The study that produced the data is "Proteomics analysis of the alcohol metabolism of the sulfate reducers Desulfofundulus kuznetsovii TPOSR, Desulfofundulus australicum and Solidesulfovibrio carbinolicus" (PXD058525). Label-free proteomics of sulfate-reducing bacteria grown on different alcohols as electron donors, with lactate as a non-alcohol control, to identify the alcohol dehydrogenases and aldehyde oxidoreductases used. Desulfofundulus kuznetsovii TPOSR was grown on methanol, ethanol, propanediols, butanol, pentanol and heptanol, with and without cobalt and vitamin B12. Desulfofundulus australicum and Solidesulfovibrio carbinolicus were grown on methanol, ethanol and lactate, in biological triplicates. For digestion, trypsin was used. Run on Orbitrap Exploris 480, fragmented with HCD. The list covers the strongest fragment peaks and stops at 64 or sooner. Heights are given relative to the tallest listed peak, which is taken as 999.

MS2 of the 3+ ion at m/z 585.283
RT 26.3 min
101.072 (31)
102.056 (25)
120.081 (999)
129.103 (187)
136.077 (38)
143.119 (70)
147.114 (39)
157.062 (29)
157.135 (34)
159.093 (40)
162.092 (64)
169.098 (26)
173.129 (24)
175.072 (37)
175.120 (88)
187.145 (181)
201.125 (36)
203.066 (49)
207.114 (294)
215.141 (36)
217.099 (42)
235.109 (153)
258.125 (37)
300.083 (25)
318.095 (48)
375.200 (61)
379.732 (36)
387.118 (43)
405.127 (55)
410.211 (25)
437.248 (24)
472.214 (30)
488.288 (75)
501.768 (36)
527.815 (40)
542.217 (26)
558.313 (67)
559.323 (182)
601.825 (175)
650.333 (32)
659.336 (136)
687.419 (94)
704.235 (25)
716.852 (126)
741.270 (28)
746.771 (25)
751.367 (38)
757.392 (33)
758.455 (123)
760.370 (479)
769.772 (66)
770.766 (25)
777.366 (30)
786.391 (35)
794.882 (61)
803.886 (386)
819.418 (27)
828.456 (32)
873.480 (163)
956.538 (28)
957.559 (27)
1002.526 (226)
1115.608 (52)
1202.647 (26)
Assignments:
102.056 immonium E
120.081 immonium F
157.062 internal SS-H2O
173.129 internal SL-CO
175.072 internal SS
175.120 y_1
201.125 internal SL
203.066 internal SD
207.114 a_2
217.099 b_2-H2O
235.109 b_2
300.083 internal SDD-H2O
318.095 internal SDD
375.200 y_3
379.732 y_7 2+
405.127 internal SSDD
437.248 y_8 2+
488.288 y_4
501.768 y_9 2+
558.313 y_10 2+
559.323 y_5
601.825 y_11 2+
650.333 y_12-H2O 2+
659.336 y_12 2+
687.419 y_6
716.852 y_13 2+
751.367 y_14-H2O 2+
758.455 y_7
760.370 y_14 2+
794.882 y_15-H2O 2+
803.886 y_15 2+
873.480 y_8
1002.526 y_9
1115.608 y_10
1202.647 y_11
Matches:
#1 FSSDDSLEDAKALAER: 99%
Molecular formula: C73H116N20O30; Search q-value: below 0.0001